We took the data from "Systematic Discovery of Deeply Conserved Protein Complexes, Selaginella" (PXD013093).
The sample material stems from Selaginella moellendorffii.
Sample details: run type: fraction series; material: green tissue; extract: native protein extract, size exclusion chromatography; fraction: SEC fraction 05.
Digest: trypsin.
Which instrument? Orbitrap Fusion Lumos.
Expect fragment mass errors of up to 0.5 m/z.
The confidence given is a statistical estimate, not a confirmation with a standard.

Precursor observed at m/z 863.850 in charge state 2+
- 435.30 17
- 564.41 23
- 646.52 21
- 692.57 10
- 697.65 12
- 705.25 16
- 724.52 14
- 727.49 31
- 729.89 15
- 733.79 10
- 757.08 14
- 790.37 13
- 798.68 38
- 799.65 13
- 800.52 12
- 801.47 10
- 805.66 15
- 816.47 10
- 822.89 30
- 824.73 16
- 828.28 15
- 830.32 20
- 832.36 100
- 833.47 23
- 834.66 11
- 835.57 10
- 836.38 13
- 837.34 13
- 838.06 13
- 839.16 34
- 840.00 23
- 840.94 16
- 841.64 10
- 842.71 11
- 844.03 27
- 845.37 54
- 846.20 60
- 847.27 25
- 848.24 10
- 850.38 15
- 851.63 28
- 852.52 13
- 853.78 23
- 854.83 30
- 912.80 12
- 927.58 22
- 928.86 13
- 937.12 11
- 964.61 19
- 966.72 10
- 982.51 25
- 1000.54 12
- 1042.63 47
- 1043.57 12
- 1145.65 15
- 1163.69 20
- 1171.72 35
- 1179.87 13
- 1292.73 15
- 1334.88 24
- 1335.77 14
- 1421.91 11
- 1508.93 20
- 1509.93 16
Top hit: AM(ox)SSYEDEAYEIM(ox)R, 99%
Formula: C71H107N17O29S2; Calculated monoisotopic mass: 1725.6862 Da; Intensity explained: 31%; Cleavages seen: 10 of 13; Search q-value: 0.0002; Protein match: dolichyl-diphosphooligosaccharide--protein glycotransferase (STT3B, D8S7P7); Residues: 603-616; Protein's organism: Selaginella moellendorffii; Order taken from the database: A1-M2, I12-R14
Identified fragments: 435.30 -> y3 +IM(ox)R | 564.41 -> y4 +E | 727.49 -> y5 +Y | 798.68 -> y6 +A | 927.58 -> y7 +E | 1042.63 -> y8 +D | 1171.72 -> y9 +E | 1334.88 -> y10 +Y | 1421.91 -> y11 +S | 1508.93 -> y12 +S | 1000.54 -> b9 | 1163.69 -> b10 +Y | 1292.73 -> b11 +E | 982.51 -> b9-H2O | 1145.65 -> b10-H2O | 799.65 -> y6 13C | 1043.57 -> y8 13C | 1335.77 -> y10 13C | 1509.93 -> y12 13C